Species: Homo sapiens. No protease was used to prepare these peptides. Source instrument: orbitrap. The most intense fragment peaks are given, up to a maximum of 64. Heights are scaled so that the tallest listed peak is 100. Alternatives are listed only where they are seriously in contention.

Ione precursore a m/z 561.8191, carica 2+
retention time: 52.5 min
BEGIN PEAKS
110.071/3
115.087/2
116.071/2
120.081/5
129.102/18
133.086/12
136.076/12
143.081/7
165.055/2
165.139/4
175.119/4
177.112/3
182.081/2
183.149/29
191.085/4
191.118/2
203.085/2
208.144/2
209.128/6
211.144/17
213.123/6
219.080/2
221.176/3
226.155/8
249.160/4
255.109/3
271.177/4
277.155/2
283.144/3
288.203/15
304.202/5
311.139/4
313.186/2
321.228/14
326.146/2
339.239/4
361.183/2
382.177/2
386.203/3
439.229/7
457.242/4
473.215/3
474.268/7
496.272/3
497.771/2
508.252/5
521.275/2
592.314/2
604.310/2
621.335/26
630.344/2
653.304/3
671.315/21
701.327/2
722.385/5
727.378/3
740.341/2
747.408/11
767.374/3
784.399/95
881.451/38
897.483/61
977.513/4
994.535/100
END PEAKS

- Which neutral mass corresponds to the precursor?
  A neutral mass of 1121.624 Da follows from (m/z − 1.00728) × 2.

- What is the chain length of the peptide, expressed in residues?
  Its length is 9 residues.

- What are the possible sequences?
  {"KPLYFADRL": "confident, 99%"}

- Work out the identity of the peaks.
  120.081	immonium F
136.076	immonium Y
183.149	int(PL-CO)
208.144	b2-H2O
209.128	b2-NH3
211.144	int(PL)
226.155	b2
249.160	int(LY-CO)
271.177	y2-NH3
277.155	int(LY)
283.144	int(YF-CO)
288.203	y2
311.139	int(YF)
321.228	b3-H2O
339.239	b3
382.177	int(YFA)
386.203	y3-NH3
457.242	y4-NH3
474.268	y4
496.272	b8 2+
497.771	y8 2+
521.275	int(PLYF)
592.314	int(PLYFA)
604.310	y5-NH3
621.335	y5
767.374	y6-NH3
784.399	y6
897.483	y7
977.513	y8-NH3
994.535	y8

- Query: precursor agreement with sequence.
  Theoretical m/z 561.8189; mass error +0.3 ppm.

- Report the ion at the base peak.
  Identity of m/z 994.535: y8 - the last 8 residues (PLYFADRL), charge 1+.

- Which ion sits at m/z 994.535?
  Identity of m/z 994.535: y8 - the last 8 residues (PLYFADRL), charge 1+.

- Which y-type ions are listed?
  y2, y4, y5, y6, y7 and y8.